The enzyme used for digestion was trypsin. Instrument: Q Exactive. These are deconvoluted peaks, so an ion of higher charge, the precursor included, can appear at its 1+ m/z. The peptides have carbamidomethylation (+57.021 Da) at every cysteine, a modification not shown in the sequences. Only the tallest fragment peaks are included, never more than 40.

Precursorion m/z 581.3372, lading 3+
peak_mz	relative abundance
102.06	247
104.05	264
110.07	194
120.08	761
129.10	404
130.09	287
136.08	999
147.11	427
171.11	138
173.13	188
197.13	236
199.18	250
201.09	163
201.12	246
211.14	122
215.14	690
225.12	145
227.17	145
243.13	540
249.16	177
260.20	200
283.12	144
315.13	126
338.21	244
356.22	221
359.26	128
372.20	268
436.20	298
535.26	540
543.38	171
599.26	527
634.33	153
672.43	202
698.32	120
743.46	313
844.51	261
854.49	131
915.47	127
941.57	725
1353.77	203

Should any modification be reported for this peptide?
No, none.

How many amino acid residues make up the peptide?
17 amino acid residues.

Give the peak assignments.
y1 (147.11), y2 (260.20), y3 (359.26), y5 (543.38), y6 (672.43), y7 (743.46), y8 (844.51), y9 (941.57), b2 (243.13), b3 (356.22), y1-18 (129.10), y1-17 (130.09), b2-18 (225.12), b3-18 (338.21), a1 (102.06), a2 (215.14), internal-LS-28 (173.13), internal-LL-28 (199.18), internal-AE (201.09), internal-LS (201.12), internal-LL (227.17)

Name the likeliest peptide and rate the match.
ELLLSGTSPTAEALVLK
Match probability: 0.99

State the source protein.
Double-stranded RNA-binding protein Staufen homolog 2 (stau2, Q7ZW47), residues 465 to 481.

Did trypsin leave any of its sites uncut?
The peptide contains none.